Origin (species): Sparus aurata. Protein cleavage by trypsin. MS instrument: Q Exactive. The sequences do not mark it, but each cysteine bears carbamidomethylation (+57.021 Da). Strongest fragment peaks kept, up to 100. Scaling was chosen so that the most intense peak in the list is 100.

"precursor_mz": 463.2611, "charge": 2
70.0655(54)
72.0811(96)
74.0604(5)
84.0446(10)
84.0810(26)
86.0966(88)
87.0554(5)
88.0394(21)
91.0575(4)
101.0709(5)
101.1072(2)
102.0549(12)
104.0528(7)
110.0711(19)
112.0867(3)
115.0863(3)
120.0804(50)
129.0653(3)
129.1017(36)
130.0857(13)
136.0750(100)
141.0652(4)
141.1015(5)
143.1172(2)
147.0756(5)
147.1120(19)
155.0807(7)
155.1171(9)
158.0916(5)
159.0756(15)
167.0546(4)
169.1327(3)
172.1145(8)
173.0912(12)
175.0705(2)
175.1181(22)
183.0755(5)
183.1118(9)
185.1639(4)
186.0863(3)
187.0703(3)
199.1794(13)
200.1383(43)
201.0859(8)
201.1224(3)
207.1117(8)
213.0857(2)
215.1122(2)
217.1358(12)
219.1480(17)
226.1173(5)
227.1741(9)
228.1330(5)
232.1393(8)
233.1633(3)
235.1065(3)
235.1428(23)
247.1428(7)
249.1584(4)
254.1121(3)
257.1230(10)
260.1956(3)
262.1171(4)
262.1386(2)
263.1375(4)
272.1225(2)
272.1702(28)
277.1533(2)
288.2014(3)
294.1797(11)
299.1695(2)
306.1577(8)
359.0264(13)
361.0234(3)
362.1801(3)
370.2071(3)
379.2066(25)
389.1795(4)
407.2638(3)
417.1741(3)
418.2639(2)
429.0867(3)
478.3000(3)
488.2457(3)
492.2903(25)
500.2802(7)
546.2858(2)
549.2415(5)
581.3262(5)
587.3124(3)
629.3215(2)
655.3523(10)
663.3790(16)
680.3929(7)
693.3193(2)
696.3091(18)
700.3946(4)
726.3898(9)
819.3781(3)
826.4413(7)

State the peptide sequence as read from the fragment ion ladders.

Given a precursor m/z of 463.2611 and a charge of 2+, the neutral mass equals 924.508 Da.

The y-ion series, read from the C-terminus, with a start of 19.018 (water plus a proton):
y1 147.1120: +128.0942 = K
y2 294.1797: +147.0677 = F
y3 407.2638: +113.0841 = L/I
y4 478.3000: +71.0362 = A
y6 663.3790: +185.0790 = a gap, perhaps A + N, or G + Q
y7 826.4413: +163.0623 = Y
Between the last y ion and the whole peptide (MH+): 99.07 = V

Result: VY[185.0790]ALFK, incomplete where a mass is shown. Read L as L or I.

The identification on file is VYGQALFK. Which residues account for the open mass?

GQ accounts for the 185.0790 gap (calc. 185.080).
Calculated mass 924.507 Da; observed 924.508 Da.

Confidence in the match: very high, 99%
Peak annotations:
y1 147.1120
y2 294.1797
y3 407.2638
y4 478.3000
y6 663.3790
y7 826.4413
b2 263.1375
y1-H2O 129.1017
y1-NH3 130.0857
y2-NH3 277.1533
a2 235.1428
GQA internal 257.1230
GQAL internal 370.2071
imm V 72.0811
imm Q-NH3 84.0446
imm K-NH3 84.0810
imm L/I 86.0966
imm Q 101.0709
imm K 101.1072
imm F 120.0804
imm Y 136.0750
Probable second peptide in the scan: EAAYLFGR, 2+, precursor 463.74. Ions: y1 175.1181, b2 201.0859, y2 232.1393, b3 272.1225, y3 379.2066, y4 492.2903, y5 655.3523, y6 726.3898